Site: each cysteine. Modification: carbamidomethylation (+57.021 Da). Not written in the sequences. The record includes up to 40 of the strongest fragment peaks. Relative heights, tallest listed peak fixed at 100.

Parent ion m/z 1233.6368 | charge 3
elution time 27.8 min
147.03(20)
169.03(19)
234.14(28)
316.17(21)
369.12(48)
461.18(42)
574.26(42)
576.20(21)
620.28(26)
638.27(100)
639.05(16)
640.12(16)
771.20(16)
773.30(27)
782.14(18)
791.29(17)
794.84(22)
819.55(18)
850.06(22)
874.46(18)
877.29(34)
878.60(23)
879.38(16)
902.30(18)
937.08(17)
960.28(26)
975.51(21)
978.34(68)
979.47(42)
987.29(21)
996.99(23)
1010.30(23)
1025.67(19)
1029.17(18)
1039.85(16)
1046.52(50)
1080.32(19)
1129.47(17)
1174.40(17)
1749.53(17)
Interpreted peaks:
147.03	y1+
234.14	y2+
461.18	y5+
574.26	y6+
773.30	y8+
874.46	y9+
975.51	y10+
1046.52	y11+
638.27	b7+
877.29	b10+
978.34	b11+
1174.40	b13+
902.30	b19++
1129.47	y12-H2O+
620.28	b7-H2O+
979.47	b11+ isotope
Best candidate: HLGSATAPAATPVSLNNNSFGLTATTGTATTAQLGGLSK (confidence 90%)
Molecular formula: C158H260N46O56; Error: -0.7 ppm; Explained intensity: 54%; Bonds covered: 13 of 38; Neutral mass: 3697.889 Da; Stretches of unproven order: H1-A7, P8-A10, P12-V13, S14-S19, F20-T28, A32-Q33, G35-L37

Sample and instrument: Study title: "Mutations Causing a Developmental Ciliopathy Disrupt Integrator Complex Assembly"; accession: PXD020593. Species listed for the study: Drosophila melanogaster and Homo sapiens. Conditions of this sample: strain: S2. Peptides were generated by digestion with trypsin. Tandem mass spectra were obtained on Orbitrap Fusion. Fragment m/z values are accurate only to about 0.5.